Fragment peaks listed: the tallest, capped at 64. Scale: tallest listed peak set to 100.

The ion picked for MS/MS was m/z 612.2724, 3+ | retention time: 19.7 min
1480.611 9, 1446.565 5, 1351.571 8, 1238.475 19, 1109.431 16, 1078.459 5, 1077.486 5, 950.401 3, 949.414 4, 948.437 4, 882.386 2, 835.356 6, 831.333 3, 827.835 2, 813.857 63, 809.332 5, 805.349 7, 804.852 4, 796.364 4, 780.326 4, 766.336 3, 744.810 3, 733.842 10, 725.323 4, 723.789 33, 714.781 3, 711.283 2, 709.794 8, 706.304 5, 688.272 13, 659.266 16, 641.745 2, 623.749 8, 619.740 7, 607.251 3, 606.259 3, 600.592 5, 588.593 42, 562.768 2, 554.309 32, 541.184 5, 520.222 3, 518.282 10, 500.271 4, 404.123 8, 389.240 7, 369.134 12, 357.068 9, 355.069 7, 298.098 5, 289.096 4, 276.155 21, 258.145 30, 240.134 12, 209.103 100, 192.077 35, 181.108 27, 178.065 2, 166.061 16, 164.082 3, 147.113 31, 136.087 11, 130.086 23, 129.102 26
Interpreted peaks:
- y1, 147.11
- y2, 276.16
- y3, 389.24
- y4, 518.28
- y9 2+, 562.77
- y12 2+, 733.84
- y13 2+, 813.86
- y14 2+, 882.39
- y14 3+, 588.59
- b2, 209.10
- b3, 369.13
- b6, 711.28
- b9 2+, 520.22
- b11 2+, 659.27
- b12, 1446.57
- b12 2+, 723.79
- b13 2+, 780.33
- y1-H2O, 129.10
- y1-NH3, 130.09
- y2-H2O, 258.15
- y4-H2O, 500.27
- y12-NH3 2+, 725.32
- y13-H2O 2+, 804.85
- y13-NH3 2+, 805.35
- b5-NH3 2+, 298.10
- b12-H2O 2+, 714.78
- a2, 181.11
- internal C(+57.02)Q, 289.10
- internal C(+57.02)QD, 404.12
- internal HC(+57.02)QD, 541.18
Peptide: AHC(+57.02)QDVGRDYDEIEK - almost certain, 99%
Mods: carbamidomethylation on C3
Calculated monoisotopic mass: 1833.7952 Da
Mass error: +0.1 ppm
Intensity explained: 65%
Cleavages seen: 9 of 14
Stretches of unproven order: Q4-V6, G7-D9, Y10-D11

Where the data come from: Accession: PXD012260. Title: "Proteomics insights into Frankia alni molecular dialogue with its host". The sample was prepared from Frankia alni ACN14a. Sample conditions: strain: ACN14a. Digestion protease: trypsin. The measurements were made on Q Exactive.